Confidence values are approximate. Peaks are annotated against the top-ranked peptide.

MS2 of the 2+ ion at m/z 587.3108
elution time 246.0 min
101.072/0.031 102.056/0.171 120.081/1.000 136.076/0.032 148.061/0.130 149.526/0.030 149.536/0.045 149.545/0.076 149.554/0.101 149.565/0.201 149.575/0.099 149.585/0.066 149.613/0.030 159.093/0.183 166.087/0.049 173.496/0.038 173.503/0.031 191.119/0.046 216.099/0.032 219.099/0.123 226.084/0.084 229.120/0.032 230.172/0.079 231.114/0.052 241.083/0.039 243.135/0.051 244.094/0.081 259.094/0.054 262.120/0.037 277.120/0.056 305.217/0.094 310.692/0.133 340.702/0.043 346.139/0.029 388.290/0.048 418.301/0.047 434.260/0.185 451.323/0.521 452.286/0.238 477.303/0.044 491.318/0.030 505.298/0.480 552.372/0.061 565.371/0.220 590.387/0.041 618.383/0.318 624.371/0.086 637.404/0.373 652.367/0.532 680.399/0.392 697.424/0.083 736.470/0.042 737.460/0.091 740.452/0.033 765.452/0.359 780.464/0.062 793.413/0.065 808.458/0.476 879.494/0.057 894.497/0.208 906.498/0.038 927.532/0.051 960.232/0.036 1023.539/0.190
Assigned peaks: 148.061 is y1 +E, 219.099 is y2 +A, 452.286 is b1 +[+304.2071]-F, 565.371 is b2 +L, 680.399 is b3 +D, 808.458 is b4 +Q, 780.464 is a4, 101.072 is immonium Q, 102.056 is immonium E, 120.081 is immonium F, 305.217 is whole tag
Possible identities: {"[+304.2071]-FLDQFAE": 0.99}
Monoisotopic mass: 1172.6038 Da
Precursor error: +2.7 ppm
Intensity explained: 33%
Backbone bonds with an ion: 6 of 6
Protein's organism: Mus musculus
Observed mass: 1172.607 Da
Likely co-fragmented peptide: [+304.2071]-EAFLEEVWK[+304.2071] (3+, m/z 587.00): 451.323 is y1, 505.298 is b2, 637.404 is y2, 652.367 is b3, 736.470 is y3, 765.452 is b4, 894.497 is b5, 1023.539 is b6

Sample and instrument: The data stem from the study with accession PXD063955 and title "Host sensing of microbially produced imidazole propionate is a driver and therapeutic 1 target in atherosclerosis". The analysed material came from Mus musculus. The enzyme used for digestion was trypsin. Measured on Orbitrap Fusion (HCD).